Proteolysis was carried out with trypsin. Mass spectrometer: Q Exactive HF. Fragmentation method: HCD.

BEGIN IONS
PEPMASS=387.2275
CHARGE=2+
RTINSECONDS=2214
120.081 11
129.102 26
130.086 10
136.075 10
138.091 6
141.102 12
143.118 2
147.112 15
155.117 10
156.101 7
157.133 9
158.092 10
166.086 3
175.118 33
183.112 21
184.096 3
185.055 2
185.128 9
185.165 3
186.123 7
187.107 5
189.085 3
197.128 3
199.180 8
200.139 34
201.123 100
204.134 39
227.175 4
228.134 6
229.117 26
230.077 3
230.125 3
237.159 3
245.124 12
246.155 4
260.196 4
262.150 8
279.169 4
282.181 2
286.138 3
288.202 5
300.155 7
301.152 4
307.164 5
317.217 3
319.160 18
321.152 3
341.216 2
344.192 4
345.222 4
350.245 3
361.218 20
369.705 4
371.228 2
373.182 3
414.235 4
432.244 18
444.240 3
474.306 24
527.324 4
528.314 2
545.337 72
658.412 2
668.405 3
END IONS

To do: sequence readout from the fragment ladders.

The 2+ precursor ion, m/z 387.2275, has neutral mass 772.440 Da.

y series, C-terminal residue first, counted from water plus a proton (19.018):
y1 175.118: +156.100 = R
y2 262.150: +87.032 = S
y3 361.218: +99.068 = V
y4 474.306: +113.088 = L/I
y5 545.337: +71.031 = A
y6 658.412: +113.075 = L/I
Gap from the last y ion to MH+: 115.04 = D

b fragments, read from the N-terminus, starting with one proton (1.007):
b2 229.117: +228.110 = a gap that could be D + L/I, or E + V, or M + P
b3 300.155: +71.038 = A

With a calculated mass of 772.444 Da, DLALVSR is the matched peptide. Telling L from I takes more than these masses.

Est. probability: 0.99
Assigned peaks: [(175.118, "y_1"), (262.150, "y_2"), (361.218, "y_3"), (474.306, "y_4"), (545.337, "y_5"), (658.412, "y_6"), (229.117, "b_2"), (300.155, "b_3"), (158.092, "y_1-NH3"), (245.124, "y_2-NH3"), (344.192, "y_3-NH3"), (527.324, "y_5-H2O"), (528.314, "y_5-NH3"), (201.123, "a_2"), (157.133, "int(LA-CO)"), (185.128, "int(LA)"), (187.107, "int(VS)"), (371.228, "int(ALVS)")]